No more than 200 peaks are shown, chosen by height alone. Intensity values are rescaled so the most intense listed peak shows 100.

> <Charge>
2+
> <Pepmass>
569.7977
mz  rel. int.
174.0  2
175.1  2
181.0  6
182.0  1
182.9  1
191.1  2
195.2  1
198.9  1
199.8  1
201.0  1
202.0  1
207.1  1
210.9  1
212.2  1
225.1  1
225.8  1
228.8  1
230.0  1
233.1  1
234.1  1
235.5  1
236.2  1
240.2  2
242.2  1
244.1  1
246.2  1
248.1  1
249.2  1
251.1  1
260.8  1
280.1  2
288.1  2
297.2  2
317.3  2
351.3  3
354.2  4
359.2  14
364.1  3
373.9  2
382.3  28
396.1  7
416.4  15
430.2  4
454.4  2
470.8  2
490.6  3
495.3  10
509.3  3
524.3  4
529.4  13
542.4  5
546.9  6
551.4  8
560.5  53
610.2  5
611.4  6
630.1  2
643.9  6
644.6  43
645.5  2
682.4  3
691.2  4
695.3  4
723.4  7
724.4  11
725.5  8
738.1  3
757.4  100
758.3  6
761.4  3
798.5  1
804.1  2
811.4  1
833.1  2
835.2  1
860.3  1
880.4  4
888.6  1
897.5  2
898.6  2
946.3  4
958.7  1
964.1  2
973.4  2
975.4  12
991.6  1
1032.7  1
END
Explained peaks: y1 175.1; y2 288.1; a2 354.2; b2-H2O 364.1; b2 382.3; y3 416.4; b3 495.3; y4 529.4; precursor-H2O(2+) 560.5; b4 610.2; y5 644.6; y5 M+1 645.5; a5 695.3; b5 723.4; y6 757.4; y6 M+1 758.3; y7 975.4
Possible identities:
  YW[Dioxidation]IDIQLR (confidence 90%)
PTMs: dioxidation on W2
Chemical formula: C53H79N13O15
Monoisotopic mass: 1137.5819 Da
Error: -0.9 ppm
Bond coverage: 7 of 7
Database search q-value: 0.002
Neutral mass: 1137.581 Da

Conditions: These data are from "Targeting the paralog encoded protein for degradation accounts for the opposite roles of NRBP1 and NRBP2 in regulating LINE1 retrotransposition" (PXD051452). The origin of the sample is Homo sapiens. Conditions of this sample: strain: MCF-7; material: cells; extract: immunoprecipitate, in-gel trypsin digest. The proteins had been digested by trypsin. Expect fragment mass errors of up to 0.5 m/z.